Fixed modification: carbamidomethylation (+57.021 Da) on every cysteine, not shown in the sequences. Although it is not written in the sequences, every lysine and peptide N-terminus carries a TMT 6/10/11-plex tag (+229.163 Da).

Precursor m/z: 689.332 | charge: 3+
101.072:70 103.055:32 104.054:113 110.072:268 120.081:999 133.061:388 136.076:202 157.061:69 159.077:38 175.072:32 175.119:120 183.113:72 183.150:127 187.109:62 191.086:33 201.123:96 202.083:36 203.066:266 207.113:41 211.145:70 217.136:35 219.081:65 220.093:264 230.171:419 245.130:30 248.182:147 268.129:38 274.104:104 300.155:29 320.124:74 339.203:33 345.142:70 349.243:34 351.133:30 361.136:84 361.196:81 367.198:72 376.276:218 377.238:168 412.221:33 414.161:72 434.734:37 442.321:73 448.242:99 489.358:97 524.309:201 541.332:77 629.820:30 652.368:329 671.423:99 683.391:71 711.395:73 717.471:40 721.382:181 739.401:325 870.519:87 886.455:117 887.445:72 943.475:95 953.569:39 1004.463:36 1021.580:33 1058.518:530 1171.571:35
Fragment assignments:
* 133.06 = y_1
* 220.09 = y_2
* 351.13 = y_3
* 377.24 = b_1
* 524.31 = b_2
* 652.37 = b_3
* 739.40 = b_4
* 1058.52 = b_7
* 202.08 = y_2-H2O
* 203.07 = y_2-NH3
* 721.38 = b_4-H2O
* 349.24 = a_1
* 157.06 = internal SS-H2O
* 159.08 = internal SA
* 175.07 = internal SS
* 183.11 = internal LS-H2O
* 191.09 = internal MS-CO
* 201.12 = internal LS
* 219.08 = internal MS
* 274.10 = internal SAD
* 300.16 = internal DAI
* 320.12 = internal FGD
* 345.14 = internal SADA
* 361.14 = internal SSAD
* 101.07 = imm. Q
* 104.05 = imm. M
* 120.08 = imm. F
* 230.17 = whole tag
What it could be: {"FFQSFGDLSSADAIMSN": "near certain, 99%"}
Share of listed intensity explained: 64%
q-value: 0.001
From protein: Globin A1 (GLNA1, M3WVZ4)
Species: Felis catus
Neutral mass: 2064.974 Da

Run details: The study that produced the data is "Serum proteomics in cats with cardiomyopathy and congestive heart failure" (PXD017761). Source organism: Felis catus. Recorded for this sample: material: serum. Proteins were digested with trypsin. The data come from Q Exactive.